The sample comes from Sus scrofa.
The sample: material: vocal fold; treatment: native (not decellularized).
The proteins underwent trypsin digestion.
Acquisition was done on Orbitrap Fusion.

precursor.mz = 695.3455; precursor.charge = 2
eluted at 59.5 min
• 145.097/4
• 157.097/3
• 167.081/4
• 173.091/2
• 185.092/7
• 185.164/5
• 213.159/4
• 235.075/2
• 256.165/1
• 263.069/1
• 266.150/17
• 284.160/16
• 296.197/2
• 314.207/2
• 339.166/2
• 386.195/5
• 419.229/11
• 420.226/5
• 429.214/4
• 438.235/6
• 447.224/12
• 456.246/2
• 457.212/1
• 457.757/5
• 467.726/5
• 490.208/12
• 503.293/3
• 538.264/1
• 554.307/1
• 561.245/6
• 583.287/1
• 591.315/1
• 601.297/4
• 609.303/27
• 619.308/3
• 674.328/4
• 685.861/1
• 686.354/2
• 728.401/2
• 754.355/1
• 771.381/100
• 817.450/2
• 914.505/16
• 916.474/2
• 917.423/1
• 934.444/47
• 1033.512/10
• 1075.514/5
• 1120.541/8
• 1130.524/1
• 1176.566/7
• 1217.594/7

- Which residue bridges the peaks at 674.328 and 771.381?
  The spacing of 97.053 matches proline (P), whose residue mass is 97.053.

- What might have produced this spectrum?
  TAPSVYPLAPC[Carboxymethyl]GR
Confidence in the match: near certain

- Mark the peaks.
  490.208,y4
561.245,y5 +A
674.328,y6 +L
771.381,y7 +P
386.195,y7(2+)
934.444,y8 +Y
467.726,y8(2+)
1033.512,y9 +V
1120.541,y10 +S
1217.594,y11 +P
609.303,y11(2+)
173.091,b2 +TA
456.246,b5 +PSV
619.308,b6 +Y
754.355,y7-17
917.423,y8-17
339.166,b4-18
438.235,b5-18
601.297,b6-18
145.097,a2
591.315,a6
157.097,int. PS-28
167.081,int. PS-18
185.092,int. PS
266.150,int. PSV-18
284.160,int. PSV
447.224,int. PSVY

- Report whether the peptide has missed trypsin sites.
  Missed sites: 0.